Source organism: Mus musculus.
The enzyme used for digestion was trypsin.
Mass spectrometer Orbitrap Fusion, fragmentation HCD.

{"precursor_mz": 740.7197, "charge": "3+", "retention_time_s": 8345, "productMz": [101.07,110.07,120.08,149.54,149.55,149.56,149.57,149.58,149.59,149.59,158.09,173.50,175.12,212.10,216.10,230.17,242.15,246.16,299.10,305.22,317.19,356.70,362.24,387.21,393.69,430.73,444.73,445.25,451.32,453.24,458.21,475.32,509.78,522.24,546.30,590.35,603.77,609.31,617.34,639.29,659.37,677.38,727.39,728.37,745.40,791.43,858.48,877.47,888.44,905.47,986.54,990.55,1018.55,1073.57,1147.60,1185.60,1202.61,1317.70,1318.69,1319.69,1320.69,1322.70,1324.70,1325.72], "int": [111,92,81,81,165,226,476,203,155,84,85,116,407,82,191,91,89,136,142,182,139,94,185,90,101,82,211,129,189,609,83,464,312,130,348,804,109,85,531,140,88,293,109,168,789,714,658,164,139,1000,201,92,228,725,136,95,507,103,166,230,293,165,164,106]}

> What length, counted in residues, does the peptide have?
A total of 18 residues.

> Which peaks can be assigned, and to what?
175.12 → y1
246.16 → y2
317.19 → y3
445.25 → y4
546.30 → y5
617.34 → y6
745.40 → y7
858.48 → y8
986.54 → y9
1073.57 → y10
1202.61 → y11
362.24 → b1
475.32 → b2
590.35 → b3
677.38 → b4
791.43 → b5
905.47 → b6
1018.55 → b7
1147.60 → b8
158.09 → y1-NH3
727.39 → y7-H2O
728.37 → y7-NH3
1185.60 → y11-NH3
659.37 → b4-H2O
888.44 → b6-NH3
877.47 → a6
990.55 → a7
216.10 → internal SQ
242.15 → internal QL
101.07 → imm Q
305.22 → cleaved tag

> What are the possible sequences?
[+304.2071]-GIN[+0.9840]SNNLESQLQATQAAR
Posterior probability: 99%
Next best: none

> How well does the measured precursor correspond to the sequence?
Calculation gives m/z 740.7228, hence an error of -4.2 ppm.

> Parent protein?
Importin subunit alpha-1 (Kpna2, P52293), residues 84 to 101.

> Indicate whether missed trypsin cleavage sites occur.
It has none.

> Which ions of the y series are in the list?
y1, y2, y3, y4, y5, y6, y7, y8, y9, y10 and y11.